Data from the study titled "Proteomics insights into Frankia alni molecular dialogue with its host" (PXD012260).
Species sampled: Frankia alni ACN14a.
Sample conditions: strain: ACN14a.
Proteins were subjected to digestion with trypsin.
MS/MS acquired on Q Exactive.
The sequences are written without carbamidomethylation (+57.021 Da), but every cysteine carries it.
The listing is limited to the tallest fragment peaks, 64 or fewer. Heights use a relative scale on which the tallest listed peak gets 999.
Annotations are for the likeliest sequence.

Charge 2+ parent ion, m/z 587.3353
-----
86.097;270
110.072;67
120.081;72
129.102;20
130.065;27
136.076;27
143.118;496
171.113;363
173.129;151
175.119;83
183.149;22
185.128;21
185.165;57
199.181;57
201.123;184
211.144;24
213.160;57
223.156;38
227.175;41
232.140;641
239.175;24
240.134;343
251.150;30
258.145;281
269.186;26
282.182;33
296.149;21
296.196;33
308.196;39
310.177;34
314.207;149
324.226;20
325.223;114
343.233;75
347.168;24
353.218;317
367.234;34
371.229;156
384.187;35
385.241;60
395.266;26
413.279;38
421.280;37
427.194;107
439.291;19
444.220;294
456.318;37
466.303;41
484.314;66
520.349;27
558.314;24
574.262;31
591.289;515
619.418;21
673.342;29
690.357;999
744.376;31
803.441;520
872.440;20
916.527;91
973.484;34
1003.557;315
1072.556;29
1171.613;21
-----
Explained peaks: 86.097: imm. L/I | 120.081: imm. F | 143.118: a2 | 171.113: b2 | 173.129: int SL-CO | 175.119: y1 | 185.165: int IV-CO | 199.181: int LI-CO | 201.123: int SL | 213.160: int IV | 227.175: int LI | 232.140: y2 | 240.134: b3-H2O | 258.145: b3 | 296.149: y5 2+ | 296.196: int SLI-H2O | 314.207: int SLI | 343.233: a4 | 347.168: y3 | 353.218: b4-H2O | 371.229: b4 | 413.279: int VSLI | 427.194: y4-NH3 | 444.220: y4 | 456.318: a5 | 466.303: b5-H2O | 484.314: b5 | 574.262: y5-NH3 | 591.289: y5 | 690.357: y6 | 803.441: y7 | 916.527: y8 | 1003.557: y9
Leading candidate: AVSLIVFPDGR, 99%
Mods: none | Formula: C54H88N14O15 | Precursor mass error: +0.6 ppm | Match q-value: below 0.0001 | Protein: Carnitine O-acetyltransferase (FRAAL1805, Q0RPS4) | Measured neutral mass: 1172.656 Da | Residues whose order the peaks leave open: A1-V2
Probable second peptide in the scan: LGPPLIVVTQADFHVR/3 at m/z 588.01, with 558.314: y4 | 673.342: y5 | 744.376: y6 | 872.440: y7 | 973.484: y8 | 1072.556: y9